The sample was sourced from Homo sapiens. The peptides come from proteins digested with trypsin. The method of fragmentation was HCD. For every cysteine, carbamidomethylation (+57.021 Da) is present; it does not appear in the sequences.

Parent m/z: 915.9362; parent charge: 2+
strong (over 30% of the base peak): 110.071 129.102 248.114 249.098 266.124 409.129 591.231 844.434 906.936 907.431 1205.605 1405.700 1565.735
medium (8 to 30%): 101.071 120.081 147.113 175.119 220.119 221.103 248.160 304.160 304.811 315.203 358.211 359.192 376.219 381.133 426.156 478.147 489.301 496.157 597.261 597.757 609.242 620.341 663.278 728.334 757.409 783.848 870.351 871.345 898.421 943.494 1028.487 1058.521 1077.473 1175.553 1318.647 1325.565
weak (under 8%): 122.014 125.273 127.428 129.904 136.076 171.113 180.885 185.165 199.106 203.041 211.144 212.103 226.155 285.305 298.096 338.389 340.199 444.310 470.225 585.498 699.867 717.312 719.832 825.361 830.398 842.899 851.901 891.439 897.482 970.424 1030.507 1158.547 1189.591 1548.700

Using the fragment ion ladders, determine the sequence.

The neutral mass calculated from the precursor m/z 915.9362 and charge 2+ is 1829.858 Da.

From the C-terminus, the y series, with water plus one proton (19.018) as its origin:
y1 147.113: +128.095 = K
y2 248.160: +101.047 = T
y3 376.219: +128.059 = Q
y4 489.301: +113.082 = L/I
y5 620.341: +131.040 = M
y6 757.409: +137.068 = H
y7 844.434: +87.025 = S
y8 943.494: +99.060 = V
y9 1058.521: +115.027 = D
y10 1205.605: +147.084 = F
y ion 1565.735: +360.130 = a gap (residues unknown)
How far from the last y ion to MH+? 265.13 = maybe H + Q; order not shown

b series, N-terminal residue first, counted from a proton (1.007):
b2 266.124: +265.117 = maybe H + Q; order not shown
b3 426.156: +160.032 = C(+57.02)

Across the two ladders, b 426.156 to the complement of y 1205.605: 200.11 = maybe L/I + S, or T + V; order not shown

These singly charged ions give only part of the sequence: <265.117>C<200.11>FDVSHMLQTK. Any L could be I.

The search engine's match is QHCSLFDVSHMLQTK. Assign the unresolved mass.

265.117 Da is QH, whose residues add up to 265.117.
200.11 Da is SL, whose residues add up to 200.116.
The whole peptide comes to 1829.855 Da, against 1829.858 measured.

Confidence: near certain
Matched peaks: 101.071 (a1), 110.071 (H immonium), 120.081 (F immonium), 129.102 (y1-H2O), 147.113 (y1), 248.114 (b2-H2O), 248.160 (y2), 249.098 (b2-NH3), 266.124 (b2), 298.096 (int HC), 358.211 (y3-H2O), 359.192 (y3-NH3), 376.219 (y3), 409.129 (b3-NH3), 426.156 (b3), 489.301 (y4), 496.157 (b4-NH3), 597.261 (b10-H2O++), 597.757 (b10-NH3++), 609.242 (b5-NH3), 620.341 (y5), 663.278 (b11-NH3++), 728.334 (b12++), 757.409 (y6), 783.848 (b13-NH3++), 842.899 (y14-H2O++), 844.434 (y7), 851.901 (y14++), 870.351 (b7-H2O), 871.345 (b7-NH3), 906.936 (parent-H2O++), 907.431 (parent-NH3++), 943.494 (y8), 970.424 (b8-NH3), 1058.521 (y9), 1205.605 (y10), 1325.565 (b11-NH3), 1405.700 (y12), 1548.700 (y13-NH3), 1565.735 (y13)